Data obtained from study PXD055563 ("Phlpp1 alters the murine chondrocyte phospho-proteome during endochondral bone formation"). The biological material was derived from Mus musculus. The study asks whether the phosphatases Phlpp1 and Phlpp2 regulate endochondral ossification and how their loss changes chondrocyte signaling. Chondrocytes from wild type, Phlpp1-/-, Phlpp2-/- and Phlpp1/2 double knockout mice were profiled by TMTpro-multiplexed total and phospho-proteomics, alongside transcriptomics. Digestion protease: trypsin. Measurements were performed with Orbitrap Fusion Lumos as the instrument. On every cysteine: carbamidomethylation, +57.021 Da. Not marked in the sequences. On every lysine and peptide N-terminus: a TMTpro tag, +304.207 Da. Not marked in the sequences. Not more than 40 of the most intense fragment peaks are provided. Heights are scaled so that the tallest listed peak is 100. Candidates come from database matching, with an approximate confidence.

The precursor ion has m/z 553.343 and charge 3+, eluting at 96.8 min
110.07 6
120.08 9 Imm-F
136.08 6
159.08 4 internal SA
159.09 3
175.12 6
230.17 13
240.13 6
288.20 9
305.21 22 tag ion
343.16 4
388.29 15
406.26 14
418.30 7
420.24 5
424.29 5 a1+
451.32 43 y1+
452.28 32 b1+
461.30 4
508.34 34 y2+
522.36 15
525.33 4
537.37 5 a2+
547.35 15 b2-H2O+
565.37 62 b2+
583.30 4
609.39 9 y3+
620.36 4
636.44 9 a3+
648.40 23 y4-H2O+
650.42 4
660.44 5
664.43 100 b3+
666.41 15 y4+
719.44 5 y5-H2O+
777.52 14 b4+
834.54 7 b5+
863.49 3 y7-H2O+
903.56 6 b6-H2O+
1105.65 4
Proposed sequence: FLVIGSAGTGK
Match confidence: 0.99
PTMs: only the fixed ones
Bonds covered: 9 of 10
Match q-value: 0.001
Species: Mus musculus
Order taken from the database: S6-A7